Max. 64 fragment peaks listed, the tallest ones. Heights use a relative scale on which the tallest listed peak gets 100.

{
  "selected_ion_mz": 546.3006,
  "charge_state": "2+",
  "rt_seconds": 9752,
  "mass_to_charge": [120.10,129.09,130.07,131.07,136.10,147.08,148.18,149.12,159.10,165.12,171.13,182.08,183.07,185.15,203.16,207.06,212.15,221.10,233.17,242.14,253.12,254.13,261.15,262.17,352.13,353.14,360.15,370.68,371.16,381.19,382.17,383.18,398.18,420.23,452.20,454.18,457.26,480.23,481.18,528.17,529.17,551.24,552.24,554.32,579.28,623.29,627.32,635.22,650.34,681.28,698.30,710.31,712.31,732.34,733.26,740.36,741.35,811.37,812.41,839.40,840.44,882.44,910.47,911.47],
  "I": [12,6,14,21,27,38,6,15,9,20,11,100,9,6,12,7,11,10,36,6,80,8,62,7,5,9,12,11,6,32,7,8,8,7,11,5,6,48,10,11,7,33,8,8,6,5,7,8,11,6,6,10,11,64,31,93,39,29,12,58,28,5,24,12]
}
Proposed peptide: FLVPPWVAY
Confidence in the match: secure
Lower-ranked matches: none found
Chemical formula: C58H78N10O11
Precursor error: +1.4 ppm
Matched intensity: 57%
Backbone bonds with an ion: 7 of 8
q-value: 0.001
Protein: Cholesterol side-chain cleavage enzyme, mitochondrial (Cyp11a1, Q9QZ82)
Location: 118-126
Protein's organism: Mus musculus
Measured neutral mass: 1090.587 Da
Cleavage: one end was not made by the enzyme
Residues the ladder does not order: F1-L2
Matched peaks: 136.10 is Y immonium; 159.10 is W immonium; 182.08 is y1; 233.17 is a2; 253.12 is y2; 261.15 is b2; 352.13 is y3; 360.15 is b3; 457.26 is b4; 554.32 is b5; 635.22 is y5; 732.34 is y6; 733.26 is y6+i; 740.36 is b6; 741.35 is b6+i; 839.40 is b7; 840.44 is b7+i; 882.44 is a8; 910.47 is b8; 911.47 is b8+i

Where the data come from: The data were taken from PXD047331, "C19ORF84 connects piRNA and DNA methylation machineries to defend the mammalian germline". Sampled organism(s): Mus musculus. The enzyme used for digestion was trypsin. Fragmentation: HCD; instrument: Orbitrap Fusion Lumos. Fragment tolerance: 0.5 m/z.